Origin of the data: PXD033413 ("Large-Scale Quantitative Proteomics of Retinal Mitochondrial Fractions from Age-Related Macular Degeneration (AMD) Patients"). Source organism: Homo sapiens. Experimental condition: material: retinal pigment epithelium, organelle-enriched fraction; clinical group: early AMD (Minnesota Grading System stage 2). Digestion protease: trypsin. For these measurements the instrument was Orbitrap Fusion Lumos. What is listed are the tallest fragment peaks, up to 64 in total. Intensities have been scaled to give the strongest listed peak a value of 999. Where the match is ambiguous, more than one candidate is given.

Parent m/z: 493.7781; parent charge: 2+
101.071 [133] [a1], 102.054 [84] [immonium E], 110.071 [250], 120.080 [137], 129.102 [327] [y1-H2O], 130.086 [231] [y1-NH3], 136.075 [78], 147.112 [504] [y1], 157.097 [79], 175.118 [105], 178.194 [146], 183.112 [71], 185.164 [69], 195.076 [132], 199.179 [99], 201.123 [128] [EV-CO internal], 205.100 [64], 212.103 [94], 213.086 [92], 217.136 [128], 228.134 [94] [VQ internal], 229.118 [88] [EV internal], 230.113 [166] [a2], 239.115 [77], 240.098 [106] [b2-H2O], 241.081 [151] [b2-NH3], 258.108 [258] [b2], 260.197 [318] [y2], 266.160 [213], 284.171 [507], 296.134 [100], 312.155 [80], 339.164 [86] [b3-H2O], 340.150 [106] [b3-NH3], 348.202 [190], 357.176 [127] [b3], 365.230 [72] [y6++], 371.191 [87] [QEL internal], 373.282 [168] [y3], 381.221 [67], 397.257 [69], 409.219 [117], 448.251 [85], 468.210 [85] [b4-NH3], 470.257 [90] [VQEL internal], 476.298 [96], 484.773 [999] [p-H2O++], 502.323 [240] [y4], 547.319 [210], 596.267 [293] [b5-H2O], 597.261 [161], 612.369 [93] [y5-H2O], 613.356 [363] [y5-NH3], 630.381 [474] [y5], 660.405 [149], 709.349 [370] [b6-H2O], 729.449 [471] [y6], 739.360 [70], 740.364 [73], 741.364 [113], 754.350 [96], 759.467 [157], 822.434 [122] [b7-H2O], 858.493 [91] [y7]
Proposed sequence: QEVQELLK [near certain, 99%]
Mass error: -2.8 ppm
Matched intensity: 62%
Cleavages seen: 7 of 7
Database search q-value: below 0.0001
Observed mass: 985.542 Da